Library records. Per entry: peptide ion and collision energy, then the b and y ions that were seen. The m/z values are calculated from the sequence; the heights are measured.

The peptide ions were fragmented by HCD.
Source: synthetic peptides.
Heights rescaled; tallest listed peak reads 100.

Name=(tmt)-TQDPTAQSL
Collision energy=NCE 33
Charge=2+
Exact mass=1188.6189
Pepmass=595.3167
# Ion m/z | Relative | ion
132.10 | 21 | y1
219.13 | 50 | y2
331.22 | 4 | b1
347.19 | 10 | y3
459.28 | 11 | b2
574.30 | 100 | b3
671.36 | 9 | b4
772.40 | 63 | b5
843.44 | 82 | b6
971.50 | 39 | b7
//

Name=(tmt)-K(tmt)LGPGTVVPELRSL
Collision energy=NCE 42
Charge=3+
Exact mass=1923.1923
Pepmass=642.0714
# Ion m/z | Relative | ion
132.10 | 4 | y1
219.13 | 9 | y2
294.22 | 34 | b1^2
350.76 | 20 | b2^2
357.71 | 5 | y6^2
375.24 | 27 | y3
379.27 | 40 | b3^2
427.80 | 4 | b4^2
456.31 | 31 | b5^2
488.32 | 75 | y4
506.83 | 100 | b6^2
556.37 | 79 | b7^2
587.43 | 20 | b1
605.90 | 41 | b8^2
617.36 | 7 | y5
700.51 | 6 | b2
714.41 | 54 | y6
718.95 | 5 | b10^2
757.53 | 9 | b3
775.49 | 2 | b11^2
813.48 | 15 | y7
911.61 | 3 | b5
912.55 | 8 | y8
1012.66 | 7 | b6
1070.62 | 5 | y10
1111.72 | 4 | b7
1167.67 | 8 | y11
1210.79 | 4 | b8
1224.69 | 13 | y12
1337.78 | 6 | y13
//

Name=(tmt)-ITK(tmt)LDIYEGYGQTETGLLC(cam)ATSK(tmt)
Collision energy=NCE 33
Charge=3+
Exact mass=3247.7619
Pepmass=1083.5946
# Ion m/z | Relative | ion
343.25 | 20 | b1
376.28 | 40 | y1
401.28 | 7 | b3^2
457.83 | 7 | b4^2
463.31 | 33 | y2
515.34 | 100 | b5^2
564.36 | 40 | y3
571.88 | 27 | b6^2
635.39 | 40 | y4
653.41 | 27 | b7^2
717.93 | 47 | b8^2
746.44 | 40 | b9^2
795.42 | 93 | y5
827.98 | 47 | b10^2
856.49 | 27 | b11^2
908.51 | 60 | y6
920.52 | 60 | b12^2
971.04 | 33 | b13^2
1021.59 | 20 | y7
1029.67 | 20 | b5
1035.56 | 47 | b14^2
1078.61 | 53 | y8
1086.09 | 20 | b15^2
1114.60 | 27 | b16^2
1142.75 | 13 | b6
1171.14 | 27 | b17^2
1179.66 | 33 | y9
1227.68 | 13 | b18^2
1305.82 | 13 | b7
1307.70 | 7 | b19^2
1308.70 | 13 | y10
1409.75 | 13 | y11
1434.86 | 7 | b8
//

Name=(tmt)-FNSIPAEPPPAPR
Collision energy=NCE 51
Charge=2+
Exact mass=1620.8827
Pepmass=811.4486
# Ion m/z | Relative | ion
175.12 | 34 | y1
272.17 | 34 | y2
343.21 | 5 | y3
377.24 | 70 | b1
382.21 | 2 | y7^2
440.26 | 26 | y4
491.28 | 99 | b2
537.31 | 37 | y5
578.31 | 100 | b3
634.37 | 59 | y6
691.40 | 35 | b4
788.45 | 2 | b5
859.49 | 5 | b6
931.50 | 4 | y9
988.53 | 4 | b7
//

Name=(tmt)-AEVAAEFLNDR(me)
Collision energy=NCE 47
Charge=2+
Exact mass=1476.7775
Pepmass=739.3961
# Ion m/z | Relative | ion
189.13 | 100 | y1
301.21 | 43 | b1
304.16 | 8 | y2
418.20 | 6 | y3
430.25 | 82 | b2
475.24 | 2 | y8^2
529.32 | 39 | b3
531.29 | 4 | y4
600.36 | 50 | b4
671.39 | 39 | b5
678.36 | 8 | y5
800.44 | 31 | b6
807.40 | 1 | y6
878.44 | 2 | y7
947.50 | 5 | b7
949.47 | 3 | y8
1048.54 | 2 | y9
//

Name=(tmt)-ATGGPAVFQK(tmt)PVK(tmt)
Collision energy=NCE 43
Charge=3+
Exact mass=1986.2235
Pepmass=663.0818
# Ion m/z | Relative | ion
301.21 | 37 | b1
376.28 | 62 | y1
402.26 | 18 | b2
459.28 | 15 | b3
465.33 | 8 | y4^2
475.34 | 11 | y2
516.30 | 45 | b4
529.36 | 6 | y5^2
572.40 | 100 | y3
602.89 | 9 | y6^2
613.35 | 6 | b5
652.43 | 3 | y7^2
684.39 | 49 | b6
708.42 | 10 | b10^2
736.47 | 5 | y9^2
756.95 | 1 | b11^2
764.98 | 2 | y10^2
783.46 | 31 | b7
793.50 | 2 | y11^2
806.48 | 1 | b12^2
844.02 | 2 | y12^2
929.65 | 8 | y4
930.52 | 10 | b8
1057.71 | 3 | y5
1058.58 | 10 | b9
1204.78 | 6 | y6
1303.85 | 1 | y7
//